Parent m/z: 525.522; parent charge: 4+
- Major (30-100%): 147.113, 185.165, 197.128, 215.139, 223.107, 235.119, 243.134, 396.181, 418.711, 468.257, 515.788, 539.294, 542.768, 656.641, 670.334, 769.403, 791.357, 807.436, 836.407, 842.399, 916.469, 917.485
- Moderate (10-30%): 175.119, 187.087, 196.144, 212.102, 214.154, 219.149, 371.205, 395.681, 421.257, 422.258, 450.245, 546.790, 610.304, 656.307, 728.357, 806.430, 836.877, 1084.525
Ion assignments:
  147.113 y1
  215.139 a2
  243.134 b2
  371.205 y3
  450.245 y4-H2O
  468.257 y4
  539.294 y5
  542.768 b9 2+
  670.334 y6
  728.357 internal PK[+57.0215]TSQE
  769.403 y7
  916.469 y8
  1084.525 b9
Sequences that fit:
  IENPK[+57.0215]TSQEVFVMAPHSK (0.50)
  IENPKTSQE[+57.0215]VFVMAPHSK (0.10)
  [+57.0215]-IENPKTSQEVFVMAPHSK (0.05)
These differ only in where the modification sits.

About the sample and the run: Sample: Nematostella vectensis. The enzyme used for digestion was trypsin. Mass spectrometer Q Exactive, fragmentation HCD.